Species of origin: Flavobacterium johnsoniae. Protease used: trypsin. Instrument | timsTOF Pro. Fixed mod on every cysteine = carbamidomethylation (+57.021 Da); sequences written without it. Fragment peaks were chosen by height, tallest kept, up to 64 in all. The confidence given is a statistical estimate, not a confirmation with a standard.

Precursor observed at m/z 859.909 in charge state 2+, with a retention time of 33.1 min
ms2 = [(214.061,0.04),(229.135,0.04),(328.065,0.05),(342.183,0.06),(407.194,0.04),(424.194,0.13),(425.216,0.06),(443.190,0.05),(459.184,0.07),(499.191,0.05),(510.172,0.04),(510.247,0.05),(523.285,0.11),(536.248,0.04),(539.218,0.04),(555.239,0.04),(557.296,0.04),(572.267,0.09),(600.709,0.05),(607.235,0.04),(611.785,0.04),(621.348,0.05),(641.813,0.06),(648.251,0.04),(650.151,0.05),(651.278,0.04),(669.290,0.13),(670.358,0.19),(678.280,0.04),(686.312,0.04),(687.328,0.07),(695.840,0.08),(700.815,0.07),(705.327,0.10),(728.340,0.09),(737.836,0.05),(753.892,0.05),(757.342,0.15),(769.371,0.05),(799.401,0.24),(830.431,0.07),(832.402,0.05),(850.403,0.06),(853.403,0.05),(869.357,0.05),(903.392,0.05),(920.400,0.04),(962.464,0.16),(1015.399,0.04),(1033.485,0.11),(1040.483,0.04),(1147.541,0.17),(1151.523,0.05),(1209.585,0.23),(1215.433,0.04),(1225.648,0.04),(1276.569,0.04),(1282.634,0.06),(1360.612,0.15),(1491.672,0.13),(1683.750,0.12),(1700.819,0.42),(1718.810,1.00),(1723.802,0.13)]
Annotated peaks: 342.183 (b3), 407.194 (y3-NH3), 425.216 (b4-H2O), 459.184 (int NNTE), 523.285 (y4), 555.239 (b5-NH3), 572.267 (b5), 669.290 (b6-NH3), 670.358 (y5), 686.312 (b6), 737.836 (y12-NH3²⁺), 757.342 (b7), 799.401 (y6), 903.392 (b8-NH3), 920.400 (b8), 962.464 (y7), 1033.485 (y8), 1147.541 (y9), 1276.569 (y10), 1360.612 (y11-NH3), 1491.672 (y12), 1718.810 (precursor)
Putative peptide: LNNTENAYEFVNYK, probability 99%
Calculated mass: 1717.7948 Da | Share of listed intensity explained: 52% | Bonds covered: 9 of 13 | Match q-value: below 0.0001 | Organism: Flavobacterium johnsoniae | Order taken from the database: L1-N2, V11-K14